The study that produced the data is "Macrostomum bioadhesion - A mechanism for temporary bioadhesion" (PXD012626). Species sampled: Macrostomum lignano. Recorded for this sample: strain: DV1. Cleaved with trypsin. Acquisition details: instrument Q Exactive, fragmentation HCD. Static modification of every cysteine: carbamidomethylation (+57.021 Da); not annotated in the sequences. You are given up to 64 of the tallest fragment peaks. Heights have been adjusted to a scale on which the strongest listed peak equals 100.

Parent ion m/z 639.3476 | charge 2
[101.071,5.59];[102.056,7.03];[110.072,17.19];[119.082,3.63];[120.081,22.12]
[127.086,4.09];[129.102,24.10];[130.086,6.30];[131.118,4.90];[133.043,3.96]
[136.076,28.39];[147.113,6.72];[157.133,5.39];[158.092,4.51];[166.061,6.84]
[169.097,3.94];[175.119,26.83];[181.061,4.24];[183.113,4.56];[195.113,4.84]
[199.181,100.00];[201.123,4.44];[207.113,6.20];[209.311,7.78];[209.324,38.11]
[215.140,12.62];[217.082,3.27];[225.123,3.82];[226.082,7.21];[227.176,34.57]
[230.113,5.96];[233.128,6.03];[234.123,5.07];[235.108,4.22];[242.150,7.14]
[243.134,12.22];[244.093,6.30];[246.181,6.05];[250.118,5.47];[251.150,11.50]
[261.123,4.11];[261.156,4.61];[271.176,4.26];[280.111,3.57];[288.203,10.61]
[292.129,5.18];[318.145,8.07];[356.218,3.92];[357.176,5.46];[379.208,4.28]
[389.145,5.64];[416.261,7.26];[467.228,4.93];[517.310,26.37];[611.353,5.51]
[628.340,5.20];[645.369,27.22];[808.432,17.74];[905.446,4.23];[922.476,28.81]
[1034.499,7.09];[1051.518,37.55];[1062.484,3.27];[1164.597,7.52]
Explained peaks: 175.119 -> y1 +R; 288.203 -> y2 +L; 416.261 -> y3 +Q; 517.310 -> y4 +T; 645.369 -> y5 +Q; 808.432 -> y6 +Y; 922.476 -> y7 +N; 1051.518 -> y8 +E; 1164.597 -> y9 +L; 227.176 -> b2 +IL; 356.218 -> b3 +E; 158.092 -> y1-17; 271.176 -> y2-17; 628.340 -> y5-17; 905.446 -> y7-17; 1034.499 -> y8-17; 199.181 -> a2; 215.140 -> int. LE-28; 225.123 -> int. LE-18; 226.082 -> int. EN-18; 230.113 -> int. QT; 242.150 -> int. QL; 243.134 -> int. LE; 244.093 -> int. EN; 292.129 -> int. YQ; 357.176 -> int. LEN; 101.071 -> Imm-Q; 102.056 -> Imm-E; 136.076 -> Imm-Y
Ranked matches:
* ILENYQTQLR (high, 99%)
Mods: none
Molecular formula: C56H92N16O18
Precursor error: +2.4 ppm
Observed mass: 1276.681 Da
Residues the ladder does not order: none